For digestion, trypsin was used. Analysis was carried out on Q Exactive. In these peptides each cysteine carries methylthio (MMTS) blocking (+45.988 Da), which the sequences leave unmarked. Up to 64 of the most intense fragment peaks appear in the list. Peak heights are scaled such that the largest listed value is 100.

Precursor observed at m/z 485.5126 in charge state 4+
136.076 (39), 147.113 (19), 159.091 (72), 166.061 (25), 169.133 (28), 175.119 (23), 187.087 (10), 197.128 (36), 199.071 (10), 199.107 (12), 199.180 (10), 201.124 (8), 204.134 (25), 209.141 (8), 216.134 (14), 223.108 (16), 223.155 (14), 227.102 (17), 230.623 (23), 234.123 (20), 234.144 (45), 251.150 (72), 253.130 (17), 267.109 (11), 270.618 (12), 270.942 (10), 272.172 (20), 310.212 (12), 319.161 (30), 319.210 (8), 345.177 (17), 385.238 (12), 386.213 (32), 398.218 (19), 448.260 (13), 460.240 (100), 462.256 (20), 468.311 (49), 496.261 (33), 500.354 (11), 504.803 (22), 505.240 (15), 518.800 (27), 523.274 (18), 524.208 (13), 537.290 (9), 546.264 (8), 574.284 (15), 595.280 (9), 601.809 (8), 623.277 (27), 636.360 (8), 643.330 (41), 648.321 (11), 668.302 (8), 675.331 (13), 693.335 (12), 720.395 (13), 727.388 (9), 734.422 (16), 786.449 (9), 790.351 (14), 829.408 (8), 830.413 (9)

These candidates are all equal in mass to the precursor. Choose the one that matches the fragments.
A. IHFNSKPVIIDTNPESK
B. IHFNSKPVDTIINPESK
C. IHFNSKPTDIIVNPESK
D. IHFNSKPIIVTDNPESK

Answer: A
Matched b and y ions per candidate: 12 for A, 9 for B, 9 for C and 9 for D.

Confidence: 0.99
Identified fragments: y1 (147.113), y2-H2O (216.134), a2 (223.155), y4++ (230.623), y2 (234.144), b2 (251.150), internal-PVI (310.212), y3-H2O (345.177), b3 (398.218), y4 (460.240), b8++ (462.256), b9++ (518.800), y5 (574.284), y6 (675.331), b6 (727.388), y7 (790.351)